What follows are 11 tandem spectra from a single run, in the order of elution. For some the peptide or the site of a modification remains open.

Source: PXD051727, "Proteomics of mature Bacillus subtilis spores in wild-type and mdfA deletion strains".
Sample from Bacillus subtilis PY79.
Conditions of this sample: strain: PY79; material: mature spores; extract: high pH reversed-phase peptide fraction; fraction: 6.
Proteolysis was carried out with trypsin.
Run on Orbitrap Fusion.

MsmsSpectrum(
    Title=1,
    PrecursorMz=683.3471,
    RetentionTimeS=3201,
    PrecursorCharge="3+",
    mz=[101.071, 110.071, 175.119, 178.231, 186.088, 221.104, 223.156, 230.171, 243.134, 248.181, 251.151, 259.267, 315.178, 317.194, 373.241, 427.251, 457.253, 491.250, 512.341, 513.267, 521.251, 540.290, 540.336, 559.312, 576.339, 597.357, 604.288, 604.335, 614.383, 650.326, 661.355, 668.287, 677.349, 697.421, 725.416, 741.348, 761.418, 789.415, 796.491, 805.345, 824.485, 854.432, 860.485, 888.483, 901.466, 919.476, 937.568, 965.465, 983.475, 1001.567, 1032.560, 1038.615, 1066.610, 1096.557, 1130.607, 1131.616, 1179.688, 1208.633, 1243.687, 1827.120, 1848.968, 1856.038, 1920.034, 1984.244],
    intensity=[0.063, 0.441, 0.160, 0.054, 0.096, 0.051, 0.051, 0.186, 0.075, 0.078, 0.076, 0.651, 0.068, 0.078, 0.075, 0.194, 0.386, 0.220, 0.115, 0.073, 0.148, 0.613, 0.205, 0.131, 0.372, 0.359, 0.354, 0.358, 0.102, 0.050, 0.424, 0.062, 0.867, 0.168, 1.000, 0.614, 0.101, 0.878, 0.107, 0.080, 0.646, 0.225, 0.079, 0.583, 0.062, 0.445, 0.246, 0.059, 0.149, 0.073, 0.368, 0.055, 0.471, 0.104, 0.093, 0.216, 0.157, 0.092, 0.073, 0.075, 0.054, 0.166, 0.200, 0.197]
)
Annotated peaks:
175.12,y_1
317.19,y_3
668.29,y_6
805.35,y_7
491.25,b_2
604.34,b_3
661.36,b_4
789.42,b_5
888.48,b_6
1001.57,b_7
1130.61,b_8
1243.69,b_9
427.25,b_2-CH4SO
540.34,b_3-CH4SO
597.36,b_4-CH4SO
725.42,b_5-CH4SO
824.49,b_6-CH4SO
937.57,b_7-CH4SO
1066.61,b_8-CH4SO
1179.69,b_9-CH4SO
576.34,a_3
761.42,a_5
860.49,a_6
677.35,parent-H2O(3+)
101.07,immonium Q
110.07,immonium H
230.17,whole tag
Suggested sequence: [+229.1629]-M[+15.9949]NIGQVLELHM[+31.9898]GMAAR [weak, 45%] / [+229.1629]-M[+15.9949]NIGQVLELHMGM[+31.9898]AAR [weak, 40%]
Too few site-determining ions to place the modification firmly.
Source protein: DNA-directed RNA polymerase subunit beta (rpoB, P37870); Location: 966-981

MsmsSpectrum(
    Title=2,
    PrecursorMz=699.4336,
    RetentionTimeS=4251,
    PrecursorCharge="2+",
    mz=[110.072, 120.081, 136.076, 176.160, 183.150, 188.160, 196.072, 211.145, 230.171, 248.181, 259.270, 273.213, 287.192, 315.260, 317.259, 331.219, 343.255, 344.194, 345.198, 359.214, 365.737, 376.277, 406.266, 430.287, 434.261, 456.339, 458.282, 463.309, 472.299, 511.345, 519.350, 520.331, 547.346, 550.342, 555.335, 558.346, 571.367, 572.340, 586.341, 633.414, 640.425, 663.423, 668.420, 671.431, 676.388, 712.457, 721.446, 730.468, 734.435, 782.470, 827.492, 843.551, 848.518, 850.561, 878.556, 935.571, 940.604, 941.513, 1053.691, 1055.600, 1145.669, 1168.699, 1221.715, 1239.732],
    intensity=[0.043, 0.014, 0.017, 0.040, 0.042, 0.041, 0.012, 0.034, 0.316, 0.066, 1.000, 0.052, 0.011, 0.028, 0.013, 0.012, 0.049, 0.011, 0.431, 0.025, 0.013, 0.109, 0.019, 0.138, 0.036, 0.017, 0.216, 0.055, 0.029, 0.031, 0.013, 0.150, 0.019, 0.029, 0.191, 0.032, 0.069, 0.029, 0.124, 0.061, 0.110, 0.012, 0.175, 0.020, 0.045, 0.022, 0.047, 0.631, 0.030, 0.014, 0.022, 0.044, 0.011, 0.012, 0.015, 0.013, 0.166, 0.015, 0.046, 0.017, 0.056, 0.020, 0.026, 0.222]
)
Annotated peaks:
376.28,y_1
463.31,y_2
550.34,y_3
663.42,y_4
941.51,y_6
343.26,b_1
456.34,b_2
571.37,b_3
734.44,b_4
315.26,a_1
136.08,immonium Y
230.17,whole tag
Suggested sequence: [+229.1629]-LIDYISSK[+229.1629] as its M+1 isotope [strong, 90%]
Cleavages seen: 7 of 7; Source protein: Uncharacterized protein YlbL (ylbL, O34470); Location: 165-172

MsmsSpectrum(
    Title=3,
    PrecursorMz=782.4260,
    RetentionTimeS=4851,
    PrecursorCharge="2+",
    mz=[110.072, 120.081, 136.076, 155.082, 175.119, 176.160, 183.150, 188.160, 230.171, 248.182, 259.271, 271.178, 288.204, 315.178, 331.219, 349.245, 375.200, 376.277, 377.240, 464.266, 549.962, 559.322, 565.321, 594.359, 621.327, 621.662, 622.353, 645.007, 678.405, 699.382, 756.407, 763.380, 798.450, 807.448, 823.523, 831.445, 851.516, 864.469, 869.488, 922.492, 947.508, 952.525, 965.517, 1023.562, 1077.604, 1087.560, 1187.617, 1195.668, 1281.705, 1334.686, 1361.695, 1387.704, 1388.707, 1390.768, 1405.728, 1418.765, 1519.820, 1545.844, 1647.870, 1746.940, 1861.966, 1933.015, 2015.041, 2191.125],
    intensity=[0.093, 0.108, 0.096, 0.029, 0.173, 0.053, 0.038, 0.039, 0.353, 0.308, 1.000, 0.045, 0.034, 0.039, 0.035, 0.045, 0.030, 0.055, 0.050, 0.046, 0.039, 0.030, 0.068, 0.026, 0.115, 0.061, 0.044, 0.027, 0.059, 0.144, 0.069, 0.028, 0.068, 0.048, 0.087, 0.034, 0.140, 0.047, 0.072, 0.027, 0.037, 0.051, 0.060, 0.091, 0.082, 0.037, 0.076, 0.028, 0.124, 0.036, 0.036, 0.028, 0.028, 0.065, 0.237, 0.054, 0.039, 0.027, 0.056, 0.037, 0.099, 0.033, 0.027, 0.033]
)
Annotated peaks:
175.12,y_1
288.20,y_2
699.38,y_5
756.41,y_6
377.24,b_1
565.32,b_3
678.41,b_4
807.45,b_5
864.47,b_6
965.52,b_7
271.18,y_2-NH3
947.51,b_7-H2O
349.25,a_1
120.08,immonium F
136.08,immonium Y
230.17,whole tag
Suggested sequence: [+229.1629]-FSTIEGTFYLR as its M+1 isotope [very strong, 99%]
Cleavages seen: 8 of 10; Source protein: Uncharacterized protein YlbA (ylbA, O34743); Location: 45-55

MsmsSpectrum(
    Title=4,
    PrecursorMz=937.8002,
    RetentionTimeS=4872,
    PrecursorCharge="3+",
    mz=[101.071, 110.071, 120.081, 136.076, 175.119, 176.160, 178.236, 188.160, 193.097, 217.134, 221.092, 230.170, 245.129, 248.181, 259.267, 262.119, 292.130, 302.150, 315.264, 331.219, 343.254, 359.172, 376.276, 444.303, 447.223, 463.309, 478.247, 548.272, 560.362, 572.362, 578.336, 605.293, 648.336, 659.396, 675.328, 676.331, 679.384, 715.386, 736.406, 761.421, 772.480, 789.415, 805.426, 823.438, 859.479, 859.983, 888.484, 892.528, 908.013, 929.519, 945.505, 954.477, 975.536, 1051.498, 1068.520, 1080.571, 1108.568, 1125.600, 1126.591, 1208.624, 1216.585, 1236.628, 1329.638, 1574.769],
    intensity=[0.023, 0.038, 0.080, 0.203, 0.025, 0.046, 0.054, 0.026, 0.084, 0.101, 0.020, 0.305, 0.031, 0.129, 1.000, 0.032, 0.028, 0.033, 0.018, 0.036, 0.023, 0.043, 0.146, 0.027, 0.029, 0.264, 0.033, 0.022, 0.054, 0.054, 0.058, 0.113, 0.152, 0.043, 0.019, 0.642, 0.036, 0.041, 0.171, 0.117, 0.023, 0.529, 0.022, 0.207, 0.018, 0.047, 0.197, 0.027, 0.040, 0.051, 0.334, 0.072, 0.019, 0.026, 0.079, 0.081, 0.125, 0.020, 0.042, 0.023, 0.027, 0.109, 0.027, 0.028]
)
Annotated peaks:
376.28,y_1
463.31,y_2
578.34,y_3
679.38,y_4
736.41,y_5
823.44,y_6
954.48,y_7
1068.52,y_8
1329.64,y_11
447.22,b_2
548.27,b_3
605.29,b_4
676.33,b_5
789.42,b_6
888.48,b_7
945.51,b_8
1108.57,b_9
1236.63,b_10
805.43,y_6-H2O
1051.50,y_8-NH3
648.34,a_5
761.42,a_6
1080.57,a_9
193.10,internal GY-CO
217.13,internal PF-CO
221.09,internal GY
245.13,internal PF
262.12,internal FN
292.13,internal YQ
302.15,internal PFG
359.17,internal PFGG
101.07,immonium Q
120.08,immonium F
136.08,immonium Y
230.17,whole tag
Suggested sequence: [+229.1629]-GC[+57.0215]TGAIVGYQPFGGFNMSGTDSK[+229.1629] as its M+2 isotope [very strong, 99%]
Cleavages seen: 18 of 22; Source protein: 1-pyrroline-5-carboxylate dehydrogenase (rocA, P39634); Location: 473-495

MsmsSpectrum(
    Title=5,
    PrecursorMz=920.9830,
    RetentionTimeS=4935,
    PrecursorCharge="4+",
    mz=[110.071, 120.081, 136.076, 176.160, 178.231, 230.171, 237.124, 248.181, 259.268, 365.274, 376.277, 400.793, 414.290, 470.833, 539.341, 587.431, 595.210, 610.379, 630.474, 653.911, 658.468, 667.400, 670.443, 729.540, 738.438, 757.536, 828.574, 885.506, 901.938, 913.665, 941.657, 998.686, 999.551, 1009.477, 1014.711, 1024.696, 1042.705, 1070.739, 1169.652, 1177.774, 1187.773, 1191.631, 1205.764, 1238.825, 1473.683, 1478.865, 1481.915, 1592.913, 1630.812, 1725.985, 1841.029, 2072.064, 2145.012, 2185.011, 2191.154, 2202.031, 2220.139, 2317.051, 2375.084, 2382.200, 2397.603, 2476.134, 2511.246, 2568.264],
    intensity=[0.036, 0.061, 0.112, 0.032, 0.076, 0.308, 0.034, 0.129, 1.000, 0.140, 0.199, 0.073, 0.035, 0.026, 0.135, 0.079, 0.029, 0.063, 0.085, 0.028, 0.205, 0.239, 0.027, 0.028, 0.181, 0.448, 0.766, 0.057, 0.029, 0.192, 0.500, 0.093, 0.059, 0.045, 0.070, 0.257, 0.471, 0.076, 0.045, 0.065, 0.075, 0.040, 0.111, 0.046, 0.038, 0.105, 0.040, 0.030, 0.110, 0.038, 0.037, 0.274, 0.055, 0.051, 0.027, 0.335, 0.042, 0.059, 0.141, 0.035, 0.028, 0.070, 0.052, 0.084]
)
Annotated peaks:
376.28,y_1
539.34,y_2
610.38,y_3
667.40,y_4
738.44,y_5
885.51,y_6
999.55,y_7
1169.65,y_9
901.94,y_14(2+)
1009.48,y_16(2+)
2375.08,y_21
2476.13,y_22
587.43,b_1
658.47,b_2
757.54,b_3
828.57,b_4
941.66,b_5
1042.71,b_6
1205.76,b_7
653.91,b_8(2+)
1478.87,b_10
1592.91,b_12
2220.14,b_18
2185.01,y_19-H2O
1024.70,b_6-H2O
630.47,a_2
729.54,a_3
913.67,a_5
1014.71,a_6
1177.77,a_7
120.08,immonium F
136.08,immonium Y
230.17,whole tag
Suggested sequence: [+229.1629]-K[+229.1629]AVAITYTGDGGASQGDFYEGINFAGAYK[+229.1629] plus a sodium ion in place of a proton (+21.982 Da), site not determined [strong, 90%]
Source protein: Pyruvate dehydrogenase E1 component subunit alpha (pdhA, P21881); Location: 167-195

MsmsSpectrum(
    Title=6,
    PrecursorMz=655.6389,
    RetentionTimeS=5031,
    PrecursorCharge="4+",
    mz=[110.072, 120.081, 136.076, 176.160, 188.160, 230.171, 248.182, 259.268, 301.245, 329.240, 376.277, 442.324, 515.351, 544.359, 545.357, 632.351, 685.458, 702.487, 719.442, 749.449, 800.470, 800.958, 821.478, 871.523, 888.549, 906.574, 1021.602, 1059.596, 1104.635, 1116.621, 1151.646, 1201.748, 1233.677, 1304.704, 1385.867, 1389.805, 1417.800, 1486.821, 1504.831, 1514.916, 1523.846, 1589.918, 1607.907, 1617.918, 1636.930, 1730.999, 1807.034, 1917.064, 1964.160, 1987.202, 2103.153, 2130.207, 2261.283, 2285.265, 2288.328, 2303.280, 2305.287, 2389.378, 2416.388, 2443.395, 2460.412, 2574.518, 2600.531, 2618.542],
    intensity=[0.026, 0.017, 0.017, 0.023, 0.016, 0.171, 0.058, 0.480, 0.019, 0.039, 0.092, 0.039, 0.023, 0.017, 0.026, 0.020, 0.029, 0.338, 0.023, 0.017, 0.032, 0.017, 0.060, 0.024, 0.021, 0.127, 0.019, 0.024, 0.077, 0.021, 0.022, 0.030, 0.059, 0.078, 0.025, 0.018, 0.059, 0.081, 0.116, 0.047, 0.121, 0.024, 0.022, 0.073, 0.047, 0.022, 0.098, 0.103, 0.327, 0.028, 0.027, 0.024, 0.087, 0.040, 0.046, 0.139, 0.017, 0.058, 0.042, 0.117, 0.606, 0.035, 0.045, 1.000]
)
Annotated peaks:
376.28,y_1
702.49,y_4
888.55,y_6
1201.75,y_9
1385.87,y_11
1514.92,y_12
1987.20,y_14
2288.33,y_17
632.35,b_4
1104.64,b_6
1233.68,b_7
1304.70,b_8
1417.80,b_9
1504.83,b_10
1617.92,b_11
1731.00,b_12
1917.06,b_14
515.35,y_2-NH3
685.46,y_4-NH3
871.52,y_6-NH3
749.45,y_12-NH3(2+)
1486.82,b_10-H2O
1389.81,a_9
1589.92,a_11
2618.54,parent
230.17,whole tag
Suggested sequence: [+229.1629]-TTAEK[+229.1629]DEALSLIAN[+0.9840]GLRK[+229.1629] as its M+1 isotope [strong, 90%]
Cleavages seen: 11 of 17; Source protein: Gamma-glutamyl phosphate reductase (proA, P39821); Location: 22-39

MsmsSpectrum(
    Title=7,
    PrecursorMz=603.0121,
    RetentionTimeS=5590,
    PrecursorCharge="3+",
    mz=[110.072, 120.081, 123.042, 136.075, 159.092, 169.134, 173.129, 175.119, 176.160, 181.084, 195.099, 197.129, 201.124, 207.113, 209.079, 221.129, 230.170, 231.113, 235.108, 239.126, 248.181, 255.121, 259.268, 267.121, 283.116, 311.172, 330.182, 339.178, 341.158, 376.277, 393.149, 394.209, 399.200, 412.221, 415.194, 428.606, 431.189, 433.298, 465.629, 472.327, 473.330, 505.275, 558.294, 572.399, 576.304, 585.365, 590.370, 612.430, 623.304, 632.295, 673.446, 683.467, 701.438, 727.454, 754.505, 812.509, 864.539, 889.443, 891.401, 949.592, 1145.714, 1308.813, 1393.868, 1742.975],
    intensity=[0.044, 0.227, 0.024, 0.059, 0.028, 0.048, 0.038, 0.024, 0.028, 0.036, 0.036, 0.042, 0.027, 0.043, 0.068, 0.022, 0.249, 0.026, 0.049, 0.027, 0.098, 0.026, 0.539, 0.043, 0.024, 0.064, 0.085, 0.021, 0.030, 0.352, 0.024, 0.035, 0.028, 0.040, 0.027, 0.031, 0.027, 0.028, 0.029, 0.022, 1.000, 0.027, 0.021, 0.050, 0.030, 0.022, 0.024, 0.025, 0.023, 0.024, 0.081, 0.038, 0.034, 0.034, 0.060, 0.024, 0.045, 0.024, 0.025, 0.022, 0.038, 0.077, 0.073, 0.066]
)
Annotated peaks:
376.28,y_1
473.33,y_2
572.40,y_3
673.45,y_4
235.11,b_2
576.30,b_5
330.18,b_3-H2O
558.29,b_5-H2O
207.11,a_2
169.13,internal PV-CO
173.13,internal SI-CO
197.13,internal PV
201.12,internal SI
311.17,internal PVN
412.22,internal PVNT
120.08,immonium F
230.17,whole tag
Suggested sequence: FSILDPVNTFTVPK[+229.1629] [strong, 90%]
Cleavages seen: 6 of 13; Source protein: Probable NADH-dependent butanol dehydrogenase 1 (yugJ, O05239); Location: 172-185

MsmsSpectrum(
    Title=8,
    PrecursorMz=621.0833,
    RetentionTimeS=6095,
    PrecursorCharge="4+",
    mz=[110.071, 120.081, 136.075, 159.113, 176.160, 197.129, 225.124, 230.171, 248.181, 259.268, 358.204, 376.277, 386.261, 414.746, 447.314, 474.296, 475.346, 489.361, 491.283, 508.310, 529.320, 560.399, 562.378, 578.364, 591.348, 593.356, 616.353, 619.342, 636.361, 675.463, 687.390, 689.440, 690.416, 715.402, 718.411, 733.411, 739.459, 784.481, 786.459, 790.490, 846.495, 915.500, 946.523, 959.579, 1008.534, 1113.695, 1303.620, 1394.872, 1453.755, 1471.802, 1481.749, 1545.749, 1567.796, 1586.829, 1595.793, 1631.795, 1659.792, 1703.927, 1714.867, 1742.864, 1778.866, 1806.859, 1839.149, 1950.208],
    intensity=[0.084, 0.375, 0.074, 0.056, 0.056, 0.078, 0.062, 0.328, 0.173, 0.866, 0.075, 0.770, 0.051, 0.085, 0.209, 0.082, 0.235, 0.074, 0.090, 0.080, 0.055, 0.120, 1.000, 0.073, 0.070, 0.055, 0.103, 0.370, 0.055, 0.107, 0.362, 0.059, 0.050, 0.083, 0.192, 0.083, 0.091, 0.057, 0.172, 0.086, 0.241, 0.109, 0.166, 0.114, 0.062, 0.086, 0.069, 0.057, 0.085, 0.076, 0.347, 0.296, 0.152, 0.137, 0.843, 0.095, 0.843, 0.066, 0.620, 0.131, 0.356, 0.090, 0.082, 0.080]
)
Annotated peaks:
376.28,y_1
475.35,y_2
562.38,y_3
675.46,y_4
491.28,b_3
619.34,b_4
718.41,b_5
1303.62,b_10
1545.75,b_12
1659.79,b_13
1806.86,b_14
1586.83,y_12-CH4SO
1481.75,b_12-CH4SO
1595.79,b_13-CH4SO
1742.86,b_14-CH4SO
591.35,a_4
690.42,a_5
1631.80,a_13
1778.87,a_14
120.08,immonium F
230.17,whole tag
Suggested sequence: [+229.1629]-FGGQVLDTM[+15.9949]SIENFISVK[+229.1629] with a sodium ion in place of a proton (+21.982 Da) (unlocalised) [strong, 90%]
Source protein: NADH dehydrogenase (ahpF, P42974); Location: 241-258

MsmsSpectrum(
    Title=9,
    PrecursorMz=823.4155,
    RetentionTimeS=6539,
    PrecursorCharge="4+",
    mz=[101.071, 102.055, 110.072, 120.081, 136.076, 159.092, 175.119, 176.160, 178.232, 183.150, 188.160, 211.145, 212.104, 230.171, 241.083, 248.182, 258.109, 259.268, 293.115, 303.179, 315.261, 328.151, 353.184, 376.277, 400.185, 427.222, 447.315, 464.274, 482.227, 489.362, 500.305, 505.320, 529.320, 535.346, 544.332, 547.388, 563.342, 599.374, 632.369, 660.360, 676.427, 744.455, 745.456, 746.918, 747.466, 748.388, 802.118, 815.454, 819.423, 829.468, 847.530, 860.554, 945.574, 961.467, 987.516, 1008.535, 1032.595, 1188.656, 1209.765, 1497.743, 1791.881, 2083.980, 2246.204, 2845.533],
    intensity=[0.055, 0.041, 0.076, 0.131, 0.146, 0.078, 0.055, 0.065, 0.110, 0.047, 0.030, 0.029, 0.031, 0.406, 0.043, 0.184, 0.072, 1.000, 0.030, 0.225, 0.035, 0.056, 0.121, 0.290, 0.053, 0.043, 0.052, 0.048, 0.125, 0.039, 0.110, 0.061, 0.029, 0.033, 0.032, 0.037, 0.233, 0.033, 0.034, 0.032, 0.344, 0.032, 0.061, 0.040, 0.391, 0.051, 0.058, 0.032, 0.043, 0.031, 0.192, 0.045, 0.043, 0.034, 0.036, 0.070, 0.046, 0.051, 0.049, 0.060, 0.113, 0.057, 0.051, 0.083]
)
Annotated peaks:
175.12,y_1
303.18,y_2
1497.74,y_10
1791.88,y_12
2083.98,y_14
464.27,b_2
563.34,b_3
676.43,b_4
747.47,b_5
860.55,b_6
1032.60,b_8
1188.66,b_10-H2O
535.35,a_3
544.33,internal GK[+229.1629]E
101.07,immonium Q
102.06,immonium E
120.08,immonium F
136.08,immonium Y
230.17,whole tag
Suggested sequence: [+229.1629]-FSVLALGDSSYEFFC[+57.0215]QTGK[+229.1629]EFDQR as its M+1 isotope [strong, 90%]
Cleavages seen: 11 of 23; Source protein: Sulfite reductase [NADPH] flavoprotein alpha-component (cysJ, O32214); Location: 152-175

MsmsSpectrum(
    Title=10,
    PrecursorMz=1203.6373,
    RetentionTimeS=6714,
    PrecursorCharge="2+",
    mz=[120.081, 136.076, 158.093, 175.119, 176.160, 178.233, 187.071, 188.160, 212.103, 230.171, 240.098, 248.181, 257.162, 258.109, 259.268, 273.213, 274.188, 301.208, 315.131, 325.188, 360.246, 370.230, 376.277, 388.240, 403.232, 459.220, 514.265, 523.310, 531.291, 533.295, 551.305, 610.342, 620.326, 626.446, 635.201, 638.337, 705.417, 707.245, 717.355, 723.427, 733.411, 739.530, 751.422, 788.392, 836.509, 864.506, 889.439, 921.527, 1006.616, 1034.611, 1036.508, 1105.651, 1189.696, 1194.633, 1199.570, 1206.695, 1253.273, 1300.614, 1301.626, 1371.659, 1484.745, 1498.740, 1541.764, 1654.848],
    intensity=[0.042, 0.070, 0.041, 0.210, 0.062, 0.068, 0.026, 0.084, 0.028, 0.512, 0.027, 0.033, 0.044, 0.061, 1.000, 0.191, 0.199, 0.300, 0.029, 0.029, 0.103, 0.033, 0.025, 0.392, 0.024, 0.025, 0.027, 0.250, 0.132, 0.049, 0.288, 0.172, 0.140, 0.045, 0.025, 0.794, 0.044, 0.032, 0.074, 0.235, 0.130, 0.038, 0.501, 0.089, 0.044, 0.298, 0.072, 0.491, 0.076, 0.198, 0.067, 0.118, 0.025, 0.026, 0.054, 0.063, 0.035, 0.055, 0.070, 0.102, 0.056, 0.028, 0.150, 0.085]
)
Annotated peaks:
175.12,y_1
274.19,y_2
403.23,y_3
531.29,y_4
717.36,y_6
788.39,y_7
889.44,y_8
1036.51,y_9
1199.57,y_10
1300.61,y_11
1371.66,y_12
1484.75,y_13
1541.76,y_14
1654.85,y_15
301.21,b_1
388.24,b_2
551.31,b_3
638.34,b_4
751.42,b_5
864.51,b_6
921.53,b_7
1034.61,b_8
1105.65,b_9
1206.70,b_10
158.09,y_1-NH3
257.16,y_2-NH3
514.27,y_4-NH3
370.23,b_2-H2O
533.30,b_3-H2O
620.33,b_4-H2O
733.41,b_5-H2O
273.21,a_1
360.25,a_2
523.31,a_3
610.34,a_4
723.43,a_5
836.51,a_6
1006.62,a_8
187.07,internal GE
240.10,internal EQ-H2O
258.11,internal EQ
315.13,internal GEQ
120.08,immonium F
136.08,immonium Y
230.17,whole tag
1301.63,y_11 iso1
Suggested sequence: [+229.1629]-ASYSLLGLATYFTAGEQEVR as its M+1 isotope [very strong, 99%]
Cleavages seen: 18 of 19; Source protein: Ribosome-binding ATPase YchF (ychF, P37518); Location: 275-294

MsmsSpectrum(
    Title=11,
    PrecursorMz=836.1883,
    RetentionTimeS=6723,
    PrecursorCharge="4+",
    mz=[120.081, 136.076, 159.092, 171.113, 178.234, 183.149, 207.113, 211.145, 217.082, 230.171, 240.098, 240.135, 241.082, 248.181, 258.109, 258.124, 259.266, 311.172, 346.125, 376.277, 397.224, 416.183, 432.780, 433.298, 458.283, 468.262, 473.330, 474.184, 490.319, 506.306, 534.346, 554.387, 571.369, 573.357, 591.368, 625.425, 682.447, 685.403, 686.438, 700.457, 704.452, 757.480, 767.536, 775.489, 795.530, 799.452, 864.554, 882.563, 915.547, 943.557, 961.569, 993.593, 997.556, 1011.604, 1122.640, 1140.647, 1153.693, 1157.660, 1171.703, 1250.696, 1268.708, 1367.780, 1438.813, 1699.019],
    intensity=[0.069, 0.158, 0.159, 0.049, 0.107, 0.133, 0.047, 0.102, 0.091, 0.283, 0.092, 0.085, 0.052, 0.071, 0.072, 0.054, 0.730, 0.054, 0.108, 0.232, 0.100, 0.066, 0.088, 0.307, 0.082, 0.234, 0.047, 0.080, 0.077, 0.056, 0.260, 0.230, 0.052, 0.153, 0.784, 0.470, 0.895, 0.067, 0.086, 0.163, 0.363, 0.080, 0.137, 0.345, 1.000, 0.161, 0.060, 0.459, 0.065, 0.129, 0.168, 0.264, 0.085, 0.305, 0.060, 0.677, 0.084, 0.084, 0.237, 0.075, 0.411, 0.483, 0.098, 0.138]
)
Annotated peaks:
376.28,y_1
490.32,y_2
700.46,y_4
458.28,b_2
571.37,b_3
685.40,b_4
799.45,b_5
997.56,b_7
682.45,y_4-H2O
120.08,immonium F
136.08,immonium Y
230.17,whole tag
Suggested sequence: [+229.1629]-VELNNPTPYFTELTAFYTYM[+15.9949]PINK[+229.1629] as its M+1 isotope [strong, 90%]
Cleavages seen: 8 of 23; Source protein: Oligopeptide ABC transporter periplasmic oligopeptide-binding protein OppA (oppA, A0A165B611); Location: 172-195